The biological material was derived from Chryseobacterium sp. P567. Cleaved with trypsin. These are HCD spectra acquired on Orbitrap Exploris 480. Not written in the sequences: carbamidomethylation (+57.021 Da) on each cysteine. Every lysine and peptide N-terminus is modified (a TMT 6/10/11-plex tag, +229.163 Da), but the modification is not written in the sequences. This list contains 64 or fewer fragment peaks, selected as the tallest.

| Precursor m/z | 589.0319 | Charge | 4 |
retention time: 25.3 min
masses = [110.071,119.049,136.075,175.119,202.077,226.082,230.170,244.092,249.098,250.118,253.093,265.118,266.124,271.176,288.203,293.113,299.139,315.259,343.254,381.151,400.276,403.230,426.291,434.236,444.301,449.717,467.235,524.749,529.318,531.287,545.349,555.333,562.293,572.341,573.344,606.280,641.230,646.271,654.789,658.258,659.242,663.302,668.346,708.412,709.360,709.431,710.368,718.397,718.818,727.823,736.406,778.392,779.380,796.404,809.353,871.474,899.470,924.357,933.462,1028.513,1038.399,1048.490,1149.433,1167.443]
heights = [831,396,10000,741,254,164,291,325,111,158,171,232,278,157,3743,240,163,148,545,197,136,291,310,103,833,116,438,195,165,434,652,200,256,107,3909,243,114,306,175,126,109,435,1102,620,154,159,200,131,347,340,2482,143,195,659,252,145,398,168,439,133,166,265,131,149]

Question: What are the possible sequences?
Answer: LTEYYENYDHQHQDIR (near certain)

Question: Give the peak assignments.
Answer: 110.071 Imm-H, 136.075 Imm-Y, 175.119 y1, 226.082 internal EN-H2O, 230.170 tag ion, 244.092 internal EN, 253.093 internal DH, 265.118 internal EY-CO, 266.124 internal HQ, 271.176 y2-NH3, 288.203 y2, 293.113 internal EY, 315.259 a1, 343.254 b1, 381.151 internal DHQ, 403.230 y3, 426.291 b2-H2O, 444.301 b2, 467.235 y7^2, 524.749 y8^2, 531.287 y4, 545.349 a3, 555.333 b3-H2O, 573.344 b3, 606.280 y9^2, 654.789 y10-NH3^2, 663.302 y10^2, 668.346 y5, 708.412 a4, 718.397 b4-H2O, 718.818 y11-H2O^2, 727.823 y11^2, 736.406 b4, 778.392 y6-H2O, 779.380 y6-NH3, 796.404 y6, 809.353 y12^2, 871.474 a5, 899.470 b5, 933.462 y7, 1028.513 b6, 1048.490 y8

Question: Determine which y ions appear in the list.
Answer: y1, y2, y3, y4, y5, y6, y7, y8, y9, y10, y11 and y12.

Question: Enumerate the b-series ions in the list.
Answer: b1, b2, b3, b4, b5 and b6.

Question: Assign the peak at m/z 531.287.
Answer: You are looking at y4 at m/z 531.287, which corresponds to the last 4 residues (QDIR), charge 1+.